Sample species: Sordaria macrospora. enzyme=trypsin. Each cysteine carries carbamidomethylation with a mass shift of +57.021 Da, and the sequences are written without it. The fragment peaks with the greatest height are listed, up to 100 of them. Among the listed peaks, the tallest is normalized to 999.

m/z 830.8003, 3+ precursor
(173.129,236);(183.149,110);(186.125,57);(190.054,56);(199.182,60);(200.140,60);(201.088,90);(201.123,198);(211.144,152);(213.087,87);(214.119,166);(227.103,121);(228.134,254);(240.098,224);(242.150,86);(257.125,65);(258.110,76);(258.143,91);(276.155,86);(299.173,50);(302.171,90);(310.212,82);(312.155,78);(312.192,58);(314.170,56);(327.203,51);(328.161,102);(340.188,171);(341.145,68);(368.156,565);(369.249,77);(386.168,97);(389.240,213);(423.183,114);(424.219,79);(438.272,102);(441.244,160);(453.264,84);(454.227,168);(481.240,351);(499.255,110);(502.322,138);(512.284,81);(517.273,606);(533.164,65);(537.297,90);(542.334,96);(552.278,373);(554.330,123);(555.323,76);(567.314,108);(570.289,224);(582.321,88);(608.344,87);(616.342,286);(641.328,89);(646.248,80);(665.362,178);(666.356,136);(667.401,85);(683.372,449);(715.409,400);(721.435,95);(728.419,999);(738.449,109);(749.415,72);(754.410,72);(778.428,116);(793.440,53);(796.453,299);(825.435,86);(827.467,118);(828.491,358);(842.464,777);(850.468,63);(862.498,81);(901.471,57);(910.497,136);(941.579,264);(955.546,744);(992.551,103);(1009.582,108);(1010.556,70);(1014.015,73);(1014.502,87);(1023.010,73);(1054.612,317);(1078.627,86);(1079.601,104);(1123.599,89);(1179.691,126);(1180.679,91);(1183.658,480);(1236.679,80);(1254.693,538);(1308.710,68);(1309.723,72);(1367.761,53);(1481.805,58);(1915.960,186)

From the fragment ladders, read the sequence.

Precursor (3+) at m/z 830.8003: neutral mass 2489.379 Da.

Series: y; read from: C-terminus; start: water plus a proton (19.018):
y2 276.155: +257.137 = possibly E + K, or R + T
y3 389.240: +113.085 = L/I
y4 502.322: +113.082 = L/I
y6 728.419: +226.097 = possibly E + P
y7 842.464: +114.045 = N
y8 955.546: +113.082 = L/I
y9 1054.612: +99.066 = V
y10 1183.658: +129.046 = E
y11 1254.693: +71.035 = A
y12 1367.761: +113.068 = L/I
y13 1481.805: +114.044 = N
Whole peptide (MH+) minus the last y ion: 1008.58 = an unread stretch

The b-ion series, read from the N-terminus, with a start of 1.007 (one proton):
b2 258.110: +257.103 = possibly A + W, or C(+57.02) + P, or E + Q
b3 386.168: +128.058 = Q
b4 499.255: +113.087 = L/I
b5 570.289: +71.034 = A
b6 683.372: +113.083 = L/I
b7 796.453: +113.081 = L/I
b8 910.497: +114.044 = N
b10 1123.599: +213.102 = possibly N + V
b11 1236.679: +113.080 = L/I

b 910.497 plus y 1481.805 differs from the neutral mass plus two protons by 99.09 = V

Sequence with mass gaps: [gap 257.103]QLALLNVNLAEVLN[gap 226.097]LL[gap 257.137]. L stands for leucine or isoleucine, which have the same mass.

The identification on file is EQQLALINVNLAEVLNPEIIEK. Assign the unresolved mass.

EQ accounts for the 257.103 gap (calc. 257.101).
PE accounts for the 226.097 gap (calc. 226.095).
EK accounts for the 257.137 gap (calc. 257.138).
Total: 2489.374 Da calculated, 2489.379 Da from the precursor.

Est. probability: 0.99
Fragment annotation: 728.419 = y6+; 842.464 = y7+; 955.546 = y8+; 368.156 = b3-H2O+; 1254.693 = y11+; 1183.658 = y10+; 683.372 = b6+; 552.278 = b5-H2O+; 481.240 = b4-H2O+; 1054.612 = y9+; 796.453 = b7+; 228.134 = internal IN; 240.098 = b2-H2O+; 570.289 = b5+; 389.240 = y3+; 665.362 = b6-H2O+; 340.188 = internal PEI; 454.227 = internal LNPE; 214.119 = internal NV; 441.244 = internal QQLA; 502.322 = y4+; 910.497 = b8+; 227.103 = internal PE; 499.255 = b4+; 992.551 = b9-NH3+; 328.161 = internal NVN; 386.168 = b3+; 258.143 = y2-H2O+; 201.088 = internal AE; 1123.599 = b10+; 242.150 = internal QL; 825.435 = y7-NH3+; 276.155 = y2+; 1236.679 = b11+; 258.110 = b2+; 341.145 = internal NPE; 257.125 = internal QQ; 200.140 = internal IN-CO; 1481.805 = y13+; 186.125 = internal NV-CO; 314.170 = internal LAE; 1367.761 = y12+; 327.203 = internal INV; 299.173 = internal NLA
Probable co-eluting peptide: SLTPIVQPDVLIQDSEYLETHLIVVPSSAR (4+), giving 201.123 = b2+; 302.171 = b3+; 517.273 = y5+; 616.342 = y6+; 715.409 = y7+; 828.491 = y8+; 941.579 = y9+; 1179.691 = y11+